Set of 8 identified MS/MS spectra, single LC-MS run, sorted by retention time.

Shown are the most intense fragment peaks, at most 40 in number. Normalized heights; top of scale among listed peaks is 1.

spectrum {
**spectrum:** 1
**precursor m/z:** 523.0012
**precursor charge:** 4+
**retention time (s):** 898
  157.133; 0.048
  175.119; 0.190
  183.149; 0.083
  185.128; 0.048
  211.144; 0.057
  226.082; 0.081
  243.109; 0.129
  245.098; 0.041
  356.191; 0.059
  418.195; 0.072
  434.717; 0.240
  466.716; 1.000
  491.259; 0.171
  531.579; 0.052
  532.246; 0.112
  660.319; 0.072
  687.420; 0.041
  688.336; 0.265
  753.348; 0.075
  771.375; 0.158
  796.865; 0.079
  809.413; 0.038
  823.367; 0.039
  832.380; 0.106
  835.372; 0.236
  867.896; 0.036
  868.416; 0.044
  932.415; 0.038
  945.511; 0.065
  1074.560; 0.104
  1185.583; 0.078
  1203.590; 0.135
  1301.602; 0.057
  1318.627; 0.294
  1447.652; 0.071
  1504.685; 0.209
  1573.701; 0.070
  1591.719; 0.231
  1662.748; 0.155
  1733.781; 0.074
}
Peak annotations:
157.13	int. LA-CO
175.12	y1
185.13	int. LA
226.08	b2-NH3
243.11	b2
356.19	b3
687.42	y5
753.35	b8-H2O
771.38	b8
823.37	y14-NH3^2
835.37	b15-NH3^2
945.51	y7
1074.56	y8
1185.58	y9-H2O
1203.59	y9
1301.60	y10-NH3
1318.63	y10
1447.65	y11
1504.69	y12
1573.70	y13-H2O
1591.72	y13
1662.75	y14
1733.78	y15
Candidate: NQLAASGEDEEEEKRLDR - confident, 99%
Formula: C83H137N27O36
Calculated mass: 2087.9720 Da
Precursor error: +1.8 ppm
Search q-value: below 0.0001

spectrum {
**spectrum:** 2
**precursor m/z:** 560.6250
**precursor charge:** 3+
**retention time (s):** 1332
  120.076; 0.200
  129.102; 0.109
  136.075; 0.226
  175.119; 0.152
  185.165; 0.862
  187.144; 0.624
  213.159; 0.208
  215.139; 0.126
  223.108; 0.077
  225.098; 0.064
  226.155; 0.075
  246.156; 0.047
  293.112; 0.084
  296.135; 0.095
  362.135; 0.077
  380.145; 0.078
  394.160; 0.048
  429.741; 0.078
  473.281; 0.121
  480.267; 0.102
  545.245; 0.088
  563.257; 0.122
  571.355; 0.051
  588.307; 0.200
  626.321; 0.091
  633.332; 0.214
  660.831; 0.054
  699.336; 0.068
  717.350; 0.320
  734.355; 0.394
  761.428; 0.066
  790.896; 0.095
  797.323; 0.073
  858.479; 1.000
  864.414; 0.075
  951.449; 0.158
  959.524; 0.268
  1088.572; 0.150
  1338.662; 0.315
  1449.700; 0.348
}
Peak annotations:
136.08	imm(Y)
175.12	y1
185.17	a2
213.16	b2
226.16	int. PK
293.11	int. YE
362.14	int. ESY-H2O
380.15	int. ESY
394.16	int. YET
429.74	y8^2
480.27	y9^2
626.32	y11^2
633.33	y6
660.83	y12-H2O^2
734.36	y13^2
761.43	y7
790.90	y14^2
858.48	y8
959.52	y9
1088.57	y10
1338.66	y12
1449.70	y13-H2O
Candidate: VIESYETPKGNSLSR - confident, 99%
Formula: C72H118N20O26
Calculated mass: 1678.8526 Da
Precursor error: +0.3 ppm
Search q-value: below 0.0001
Likely co-fragmented peptide: HSAPTSM[Oxidation]SFEDQVAR [z=3] - b2 225.10, y2 246.16, b3 296.14, y4 473.28, y5 588.31, y6 717.35, y8 951.45

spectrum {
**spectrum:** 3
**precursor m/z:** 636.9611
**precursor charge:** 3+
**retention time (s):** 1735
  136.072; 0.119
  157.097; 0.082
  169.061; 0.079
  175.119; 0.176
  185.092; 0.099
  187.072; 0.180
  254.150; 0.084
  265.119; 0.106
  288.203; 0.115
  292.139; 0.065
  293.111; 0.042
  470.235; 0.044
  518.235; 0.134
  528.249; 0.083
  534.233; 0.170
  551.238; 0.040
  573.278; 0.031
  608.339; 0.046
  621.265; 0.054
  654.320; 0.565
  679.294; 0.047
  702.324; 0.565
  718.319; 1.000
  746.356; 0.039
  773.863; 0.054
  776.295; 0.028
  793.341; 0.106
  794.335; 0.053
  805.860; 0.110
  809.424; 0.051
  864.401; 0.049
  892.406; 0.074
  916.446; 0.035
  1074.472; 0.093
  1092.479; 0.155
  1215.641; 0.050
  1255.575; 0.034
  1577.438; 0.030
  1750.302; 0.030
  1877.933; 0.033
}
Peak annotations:
157.10	int. GV
169.06	b2-H2O
175.12	y1
185.09	int. PS
187.07	b2
254.15	int. GVP
292.14	int. PGH
470.24	y4-CH4SO
518.24	b10^2
534.23	y4
551.24	int. PGHMQ
573.28	b6-H2O
621.27	y5
654.32	y6-CH4SO
679.29	int. PGHMQQ
718.32	y6
1074.47	b11-H2O
1092.48	b11
Candidate: EGIPGHMQQGGVPSPM[Oxidation]DR - fairly confident, 90%
Formula: C78H125N25O27S2
Calculated mass: 1907.8618 Da
Precursor error: -0.2 ppm
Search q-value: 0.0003

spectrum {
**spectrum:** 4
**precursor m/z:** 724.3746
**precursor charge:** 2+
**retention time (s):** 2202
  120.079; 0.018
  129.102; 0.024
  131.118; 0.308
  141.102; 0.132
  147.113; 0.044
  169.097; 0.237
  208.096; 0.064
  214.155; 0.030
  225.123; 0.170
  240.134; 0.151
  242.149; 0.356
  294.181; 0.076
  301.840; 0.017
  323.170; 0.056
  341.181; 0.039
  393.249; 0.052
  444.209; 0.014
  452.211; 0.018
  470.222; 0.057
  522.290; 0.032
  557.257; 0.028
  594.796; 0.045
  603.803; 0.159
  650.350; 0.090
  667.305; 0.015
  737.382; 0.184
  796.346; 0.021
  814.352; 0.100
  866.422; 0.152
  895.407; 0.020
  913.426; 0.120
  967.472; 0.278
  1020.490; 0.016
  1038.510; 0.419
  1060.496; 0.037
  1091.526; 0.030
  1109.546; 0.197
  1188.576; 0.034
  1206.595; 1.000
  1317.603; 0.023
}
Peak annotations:
120.08	imm(F)
129.10	y1-H2O
141.10	int. PA-CO
147.11	y1
169.10	int. PA
214.16	a2
225.12	b2-NH3
240.13	int. PAA
242.15	b2
294.18	y2
341.18	int. PAAT
393.25	y3
470.22	int. PAATE
522.29	y4
557.26	int. PAATES
594.80	y12-H2O^2
603.80	y12^2
650.35	y6
737.38	y7
866.42	y8
967.47	y9
1020.49	y10-H2O
1038.51	y10
1091.53	y11-H2O
1109.55	y11
1206.60	y12
Candidate: LQPAATESGAEVFK - confident, 99%
Formula: C64H102N16O22
Calculated mass: 1446.7355 Da
Precursor error: -0.6 ppm
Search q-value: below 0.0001

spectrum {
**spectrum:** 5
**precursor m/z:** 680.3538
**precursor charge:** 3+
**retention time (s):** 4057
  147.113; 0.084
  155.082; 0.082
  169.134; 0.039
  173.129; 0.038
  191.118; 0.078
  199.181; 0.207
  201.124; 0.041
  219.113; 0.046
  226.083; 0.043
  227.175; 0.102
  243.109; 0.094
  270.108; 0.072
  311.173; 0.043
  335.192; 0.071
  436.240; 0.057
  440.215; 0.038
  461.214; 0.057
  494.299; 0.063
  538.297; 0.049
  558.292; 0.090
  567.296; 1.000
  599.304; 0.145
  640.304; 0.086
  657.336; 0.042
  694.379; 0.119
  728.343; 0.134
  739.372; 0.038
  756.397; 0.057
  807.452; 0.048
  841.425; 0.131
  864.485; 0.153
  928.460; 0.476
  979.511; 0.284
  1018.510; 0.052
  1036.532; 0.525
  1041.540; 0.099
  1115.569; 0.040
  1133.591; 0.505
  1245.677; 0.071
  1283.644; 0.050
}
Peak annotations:
147.11	y1
191.12	a2
219.11	b2
311.17	int. NPV
335.19	y3
436.24	y4
461.21	b4
538.30	int. PVVNQ
599.30	y5
640.30	b6-NH3
657.34	b6
728.34	y6
739.37	b7-NH3
756.40	b7
841.43	y7
928.46	y8
1041.54	y9
1283.64	y11
Candidate: AFQNPVVNQLSLEYTSTK - confident, 99%
Formula: C91H143N23O30
Calculated mass: 2038.0371 Da
Precursor error: +1.2 ppm
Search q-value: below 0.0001

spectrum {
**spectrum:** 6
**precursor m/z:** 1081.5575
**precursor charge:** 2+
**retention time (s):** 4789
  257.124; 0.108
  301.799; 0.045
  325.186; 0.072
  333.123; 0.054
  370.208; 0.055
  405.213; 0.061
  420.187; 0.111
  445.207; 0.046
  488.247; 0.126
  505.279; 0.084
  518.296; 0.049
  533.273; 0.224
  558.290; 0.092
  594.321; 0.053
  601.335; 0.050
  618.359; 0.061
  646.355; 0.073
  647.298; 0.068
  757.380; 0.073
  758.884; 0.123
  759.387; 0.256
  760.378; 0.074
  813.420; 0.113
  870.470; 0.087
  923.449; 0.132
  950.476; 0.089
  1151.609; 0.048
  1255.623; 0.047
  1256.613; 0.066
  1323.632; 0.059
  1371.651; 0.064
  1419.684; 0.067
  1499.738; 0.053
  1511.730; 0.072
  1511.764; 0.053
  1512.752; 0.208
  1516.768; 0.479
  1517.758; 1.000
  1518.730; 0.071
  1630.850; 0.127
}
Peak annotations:
257.12	b3
405.21	int. QYL
420.19	b4
505.28	a5
518.30	int. QYLL
533.27	b5
594.32	int. PPNSVV
618.36	a6
646.36	b6
647.30	y7
758.88	y15^2
760.38	y8
923.45	y9
1499.74	y15-NH3
1516.77	y15
Candidate: GAQYLLPPNSVVYLGGVGDDK - fairly confident, 90%
Formula: C98H152N24O31
Calculated mass: 2161.1055 Da
Precursor error: -2.4 ppm
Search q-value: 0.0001

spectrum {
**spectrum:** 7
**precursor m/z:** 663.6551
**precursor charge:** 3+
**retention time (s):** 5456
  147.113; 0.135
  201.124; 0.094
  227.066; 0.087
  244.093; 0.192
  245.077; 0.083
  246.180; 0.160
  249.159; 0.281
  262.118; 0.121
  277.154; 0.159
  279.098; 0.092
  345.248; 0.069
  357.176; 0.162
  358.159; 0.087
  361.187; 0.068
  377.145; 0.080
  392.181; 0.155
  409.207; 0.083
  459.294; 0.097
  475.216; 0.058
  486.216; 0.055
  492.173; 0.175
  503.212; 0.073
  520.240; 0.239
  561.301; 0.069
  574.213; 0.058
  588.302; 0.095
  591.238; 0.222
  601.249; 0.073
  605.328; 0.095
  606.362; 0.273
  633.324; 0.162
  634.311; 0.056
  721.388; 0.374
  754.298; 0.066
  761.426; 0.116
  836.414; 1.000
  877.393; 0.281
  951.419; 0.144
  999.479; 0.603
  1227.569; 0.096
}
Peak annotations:
147.11	y1
227.07	int. ED-H2O
244.09	int. DQ
245.08	int. ED
246.18	y2
249.16	a2
262.12	int. FN
277.15	b2
279.10	int. YD
345.25	y3
357.18	int. LDQ
358.16	int. IED
361.19	int. FNV
377.15	int. DFN
392.18	b3
459.29	y4
486.22	int. DQIE
492.17	int. DDFN
503.21	b4-NH3
520.24	b4
605.33	a5
606.36	y5
633.32	b5
721.39	y6
836.41	y7
877.39	b7
999.48	y8
Candidate: YLDQIEDLYDDFNVVK - confident, 99%
Formula: C91H133N19O31
Calculated mass: 1987.9415 Da
Precursor error: +1.0 ppm
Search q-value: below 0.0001

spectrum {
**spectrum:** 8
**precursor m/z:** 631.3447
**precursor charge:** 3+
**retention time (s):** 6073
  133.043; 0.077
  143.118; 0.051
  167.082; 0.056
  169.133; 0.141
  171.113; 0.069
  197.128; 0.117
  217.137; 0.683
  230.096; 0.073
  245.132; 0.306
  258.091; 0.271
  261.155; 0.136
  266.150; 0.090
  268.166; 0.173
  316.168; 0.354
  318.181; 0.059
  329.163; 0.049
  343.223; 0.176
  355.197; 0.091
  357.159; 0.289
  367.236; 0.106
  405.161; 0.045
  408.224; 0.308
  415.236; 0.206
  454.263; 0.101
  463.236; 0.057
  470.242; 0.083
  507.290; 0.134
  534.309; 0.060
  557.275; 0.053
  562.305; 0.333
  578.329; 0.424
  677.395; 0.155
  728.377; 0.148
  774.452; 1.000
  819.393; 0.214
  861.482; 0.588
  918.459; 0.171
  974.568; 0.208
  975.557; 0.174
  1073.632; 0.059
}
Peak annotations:
133.04	imm(C(cam))
143.12	int. AV-CO
169.13	int. PV-CO
171.11	int. AV
197.13	int. PV
217.14	a2
230.10	int. PC[Carbamidomethyl]-CO
245.13	b2
258.09	int. PC[Carbamidomethyl]
261.16	y2
268.17	int. PVA
316.17	b3
318.18	int. AVF
355.20	int. SPVA
357.16	int. PC[Carbamidomethyl]V
367.24	int. PVAV
405.16	int. FPC[Carbamidomethyl]
408.22	y3
415.24	b4
470.24	int. PC[Carbamidomethyl]VL
507.29	y4
534.31	a5
557.28	int. PC[Carbamidomethyl]VLS
562.31	b5
578.33	y5
677.40	y6
774.45	y7
819.39	b7
861.48	y8
918.46	b8
974.57	y9
1073.63	y10
Candidate: MLAVFPC[Carbamidomethyl]VLSPVAVFNK - confident, 99%
Formula: C89H142N20O21S2
Calculated mass: 1891.0100 Da
Precursor error: +1.2 ppm
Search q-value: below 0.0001

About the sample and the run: The sample was prepared from Sordaria macrospora. The protein sample was treated with trypsin for digestion.